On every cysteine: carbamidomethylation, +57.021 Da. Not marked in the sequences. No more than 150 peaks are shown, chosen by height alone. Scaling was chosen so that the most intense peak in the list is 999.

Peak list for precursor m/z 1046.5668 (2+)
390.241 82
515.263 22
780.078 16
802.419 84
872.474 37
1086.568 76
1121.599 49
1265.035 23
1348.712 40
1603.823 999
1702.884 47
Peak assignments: 390.241 is b3; 515.263 is y5; 802.419 is y15^2+; 872.474 is y8; 1086.568 is y10; 1121.599 is b10; 1348.712 is y12; 1603.823 is y15; 1702.884 is y16
Top candidate: LYLVPGTYVDVMLLGGPER
Confidence in the match: 90%
Runners-up: none in contention
Formula: C97H154N22O27S | Matched intensity: 97% | Bond coverage: 7 of 18 | Measured neutral mass: 2091.119 Da | Stretches of unproven order: L1-L3, P5-T7, Y8-V9, M12-L14, G15-R19

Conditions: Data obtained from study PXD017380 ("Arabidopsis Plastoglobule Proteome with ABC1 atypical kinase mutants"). Taxonomy: Arabidopsis thaliana. The sample: strain: Col-0; time: 2.5 weeks growth; medium: soil, 16 hour photoperiod. Digestion: trypsin. The mass spectrometer used for acquisition was Q Exactive.